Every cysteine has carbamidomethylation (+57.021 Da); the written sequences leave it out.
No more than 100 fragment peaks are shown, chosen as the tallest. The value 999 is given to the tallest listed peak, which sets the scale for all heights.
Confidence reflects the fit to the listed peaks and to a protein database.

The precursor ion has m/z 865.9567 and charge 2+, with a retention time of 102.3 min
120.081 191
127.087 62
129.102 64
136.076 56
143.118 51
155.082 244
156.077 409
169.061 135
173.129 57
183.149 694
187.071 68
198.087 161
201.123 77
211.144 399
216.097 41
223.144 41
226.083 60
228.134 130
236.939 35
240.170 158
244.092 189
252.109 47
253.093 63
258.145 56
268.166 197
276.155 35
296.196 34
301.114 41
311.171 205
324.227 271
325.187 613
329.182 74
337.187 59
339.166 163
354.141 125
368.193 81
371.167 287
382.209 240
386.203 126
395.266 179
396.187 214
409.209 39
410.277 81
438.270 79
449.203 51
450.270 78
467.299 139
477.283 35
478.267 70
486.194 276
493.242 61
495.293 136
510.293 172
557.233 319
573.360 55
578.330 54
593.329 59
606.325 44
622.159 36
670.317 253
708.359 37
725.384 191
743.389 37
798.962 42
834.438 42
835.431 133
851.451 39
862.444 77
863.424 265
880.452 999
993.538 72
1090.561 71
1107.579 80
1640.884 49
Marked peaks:
156.077,y1 +H
371.167,y3 +TN
486.194,y4 +D
557.233,y5 +A
670.317,y6 +L
880.452,y8 +PL
993.538,y9 +I
1107.579,y10 +N
187.071,b2 +EG
244.092,b3 +G
252.109,y2-18
253.093,y2-17
354.141,y3-17
862.444,y8-18
863.424,y8-17
1090.561,y10-17
169.061,b2-18
226.083,b3-18
339.166,b4-18
396.187,b5-18
493.242,b6-18
606.325,b7-18
834.438,b9-17
216.097,a3
127.087,int GP-28
155.082,int GP
183.149,int PI-28
211.144,int PI
228.134,int IN
268.166,int LGP
324.227,int IPL
325.187,int PIN
382.209,int GPIN
395.266,int PLLA
438.270,int PINI
510.293,int PLLAD
Candidate: EGGLGPINIPLLADTNH
Probability: 0.99
Mods: none | Mass error: -0.6 ppm | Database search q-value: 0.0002 | From protein: Peroxiredoxin TSA1 (TSA1, P34760) | Position in protein: 90-106 | Taxon: Saccharomyces cerevisiae | Measured neutral mass: 1729.899 Da | Specificity: one end was not made by the enzyme

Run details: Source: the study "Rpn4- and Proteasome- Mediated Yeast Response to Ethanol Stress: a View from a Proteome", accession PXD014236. Organism(s): Saccharomyces cerevisiae. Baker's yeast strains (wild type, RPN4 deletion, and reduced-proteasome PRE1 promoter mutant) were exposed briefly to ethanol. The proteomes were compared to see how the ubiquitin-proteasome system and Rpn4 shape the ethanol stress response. Sample details: medium: YPD. The digesting enzyme was trypsin. Which instrument? Q Exactive HF.